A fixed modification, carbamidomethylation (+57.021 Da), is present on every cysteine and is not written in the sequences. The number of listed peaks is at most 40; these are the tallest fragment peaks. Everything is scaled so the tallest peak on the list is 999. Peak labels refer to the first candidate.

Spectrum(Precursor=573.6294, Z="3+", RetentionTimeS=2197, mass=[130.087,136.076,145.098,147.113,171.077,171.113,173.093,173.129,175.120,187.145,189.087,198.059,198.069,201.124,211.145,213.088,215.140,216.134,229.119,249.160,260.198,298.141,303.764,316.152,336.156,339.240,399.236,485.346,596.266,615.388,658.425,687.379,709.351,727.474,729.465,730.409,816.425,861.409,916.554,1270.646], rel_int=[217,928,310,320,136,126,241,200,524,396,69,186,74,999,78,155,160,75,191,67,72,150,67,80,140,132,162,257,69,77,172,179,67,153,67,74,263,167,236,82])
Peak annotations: 136.076 [imm Y]; 145.098 [a2]; 173.093 [b2]; 175.120 [y1]; 336.156 [b3]; 687.379 [y6]; 816.425 [y7]; 1270.646 [y11]
Suggested sequence: TAYLPDNKEGNEVLR
Reliability: probable
Modified residues: none | Monoisotopic mass: 1717.8635 Da | Share of listed intensity explained: 33% | From protein: E3 ubiquitin-protein ligase (DTX3L, F6Z1C6) | Protein positions: 671-685

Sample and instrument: Origin (species): Equus caballus. Sample details: material: dental pulp of cheek tooth; extract: guanidine hydrochloride extract. Proteolytic enzyme: trypsin. Tandem mass spectra were obtained on Q Exactive HF.